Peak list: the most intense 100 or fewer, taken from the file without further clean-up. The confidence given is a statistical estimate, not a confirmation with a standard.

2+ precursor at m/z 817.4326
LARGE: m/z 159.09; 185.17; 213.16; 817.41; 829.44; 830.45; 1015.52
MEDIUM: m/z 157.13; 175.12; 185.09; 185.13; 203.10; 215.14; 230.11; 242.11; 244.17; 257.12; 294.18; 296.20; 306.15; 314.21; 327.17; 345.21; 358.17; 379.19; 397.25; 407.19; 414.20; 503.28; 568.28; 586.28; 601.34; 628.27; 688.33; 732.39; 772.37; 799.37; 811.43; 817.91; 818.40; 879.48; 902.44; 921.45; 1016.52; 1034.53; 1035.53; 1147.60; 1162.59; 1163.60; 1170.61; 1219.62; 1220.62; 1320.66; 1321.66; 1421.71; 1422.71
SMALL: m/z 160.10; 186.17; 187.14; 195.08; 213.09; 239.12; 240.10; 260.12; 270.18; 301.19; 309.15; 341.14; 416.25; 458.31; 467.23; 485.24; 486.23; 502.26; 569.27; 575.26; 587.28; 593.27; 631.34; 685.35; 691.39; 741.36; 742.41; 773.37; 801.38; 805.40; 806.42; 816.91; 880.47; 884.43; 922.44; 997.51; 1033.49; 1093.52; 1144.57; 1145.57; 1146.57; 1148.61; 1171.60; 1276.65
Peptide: VLTTGFWPTQSATPK
Conf.: high
Mods: none
Monoisotopic mass: 1632.8512 Da
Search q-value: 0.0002
Precursor neutral mass: 1632.851 Da
Fragment assignments: imm W at 159.09 | imm W 13C at 160.10 | int(TT-H2O) at 185.09 | a2 at 185.17 | a2 13C at 186.17 | int(LT-CO) at 187.14 | int(TT) at 203.10 | b2 at 213.16 | int(LT) at 215.14 | int(TQ) at 230.11 | int(TTG-H2O) at 242.11 | y2 at 244.17 | int(TTG) at 260.12 | b3-H2O at 296.20 | int(TGF) at 306.15 | int(PTQ-H2O) at 309.15 | b3 at 314.21 | int(PTQ) at 327.17 | y3 at 345.21 | b4-H2O at 397.25 | int(TTGF) at 407.19 | int(PTQS) at 414.20 | y4 at 416.25 | int(PTQSA) at 485.24 | y5 at 503.28 | int(PTQSAT) at 586.28 | int(PTQSAT) 13C at 587.28 | b6-H2O at 601.34 | y6 at 631.34 | y7 at 732.39 | y8-H2O at 811.43 | y8 at 829.44 | y8 13C at 830.45 | y9-H2O at 997.51 | y9 at 1015.52 | y9 13C at 1016.52 | y10 at 1162.59 | y10 13C at 1163.60 | y11 at 1219.62 | y11 13C at 1220.62 | y12 at 1320.66 | y12 13C at 1321.66 | y13 at 1421.71 | y13 13C at 1422.71

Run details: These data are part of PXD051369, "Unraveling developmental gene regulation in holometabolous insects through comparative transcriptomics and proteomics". Organism(s): Bombyx mori. Experimental condition: material: whole animal; time: egg, freshly laid (white); stage: egg. The protease used was trypsin. Measured on Orbitrap Exploris 480 (HCD).